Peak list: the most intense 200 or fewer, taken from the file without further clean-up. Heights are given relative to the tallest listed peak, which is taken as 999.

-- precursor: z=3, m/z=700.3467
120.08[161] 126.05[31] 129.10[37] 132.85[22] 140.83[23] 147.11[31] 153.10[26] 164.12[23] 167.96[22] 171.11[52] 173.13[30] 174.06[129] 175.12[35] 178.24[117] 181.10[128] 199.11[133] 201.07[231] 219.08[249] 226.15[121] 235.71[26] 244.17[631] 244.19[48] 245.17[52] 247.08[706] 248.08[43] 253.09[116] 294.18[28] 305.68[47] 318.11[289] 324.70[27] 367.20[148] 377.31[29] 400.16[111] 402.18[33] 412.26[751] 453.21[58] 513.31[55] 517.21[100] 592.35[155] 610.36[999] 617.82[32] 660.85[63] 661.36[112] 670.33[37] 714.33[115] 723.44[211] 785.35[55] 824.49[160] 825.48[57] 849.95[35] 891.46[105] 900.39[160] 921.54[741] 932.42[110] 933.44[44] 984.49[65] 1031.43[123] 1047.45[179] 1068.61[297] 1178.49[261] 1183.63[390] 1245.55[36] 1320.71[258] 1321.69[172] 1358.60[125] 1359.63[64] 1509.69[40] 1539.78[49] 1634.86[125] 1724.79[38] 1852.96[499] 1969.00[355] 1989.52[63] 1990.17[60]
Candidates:
  MDAFNSIHDFPTLPTPAPK (prob. 99%)
Modifications: none; Chemical formula: C96H143N23O28S; Precursor error: -0.5 ppm; Organism: Trichoplusia ni; Order taken from the database: N5-I7, P16-A17
Fragment matches:
  120.08 immonium F
  129.10 y1-18
  147.11 y1
  171.11 PT-28 internal
  181.10 PT-18 internal
  199.11 PT internal
  219.08 a2
  226.15 y2-18
  244.17 y2
  245.17 y2 isotope
  247.08 b2
  248.08 b2 isotope
  253.09 HD internal
  305.68 y6(2+)
  318.11 b3
  367.20 PTPA internal
  400.16 HDF internal
  412.26 y4
  453.21 SIHD internal
  513.31 y5
  592.35 y6-18
  610.36 y6
  660.85 y12(2+)
  723.44 y7
  785.35 b14-17(2+)
  824.49 y8
  891.46 y16(2+)
  921.54 y9
  984.49 y18(2+)
  1031.43 b9
  1068.61 y10
  1178.49 b10
  1183.63 y11
  1320.71 y12
  1358.60 b12-18
  1634.86 y15
  1852.96 y17

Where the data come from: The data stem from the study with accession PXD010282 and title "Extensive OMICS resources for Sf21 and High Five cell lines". Species in the dataset: Spodoptera frugiperda and Trichoplusia ni. Protein digestion was performed with trypsin. Note that fragments of known charge are reported as if singly charged.